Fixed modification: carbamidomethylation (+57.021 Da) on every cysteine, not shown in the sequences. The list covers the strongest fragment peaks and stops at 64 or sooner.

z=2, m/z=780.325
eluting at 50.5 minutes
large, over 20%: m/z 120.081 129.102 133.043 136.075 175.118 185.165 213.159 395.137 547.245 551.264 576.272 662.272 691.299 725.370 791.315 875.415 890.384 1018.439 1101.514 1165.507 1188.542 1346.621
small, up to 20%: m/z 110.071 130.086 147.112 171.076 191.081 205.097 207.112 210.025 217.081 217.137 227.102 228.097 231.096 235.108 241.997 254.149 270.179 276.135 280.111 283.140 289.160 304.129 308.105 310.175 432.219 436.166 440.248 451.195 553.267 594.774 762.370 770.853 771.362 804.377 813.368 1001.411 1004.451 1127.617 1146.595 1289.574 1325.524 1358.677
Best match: YACFQVEN[Deamidated]DQER
Chance of being right: 99%
Mods: deamidation on N8; Elemental formula: C65H94N18O25S; Calculated monoisotopic mass: 1558.6358 Da; Backbone bonds with an ion: 9 of 11; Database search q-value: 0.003; Residues whose order the peaks leave open: Y1-A2, Q10-E11
Explained peaks: 791.32: y6, 890.38: y7, 395.14: b3, 136.08: immonium Y, 120.08: immonium F, 1018.44: y8, 662.27: y5, 133.04: immonium C(cam), 547.25: y4, 1165.51: y9, 175.12: y1, 1001.41: y8-NH3, 436.17: internal CFQ, 432.22: y3, 207.11: a2, 235.11: b2

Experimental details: The sample was sourced from Mus musculus. The study asks whether glycolipid- and galectin-driven (GL-Lect) endocytosis operates in mouse intestinal enterocytes. Galectins in jejunum enterocyte lysates were enriched with lactose beads and identified by MS. His-tagged galectin-3 bound to jejunum (versus PBS alone) was pulled down with Ni-NTA to identify its binding partners. Experimental condition: strain: C57BL/6; material: jejunum enterocytes. Proteolysis: trypsin. Fragmentation mode: HCD.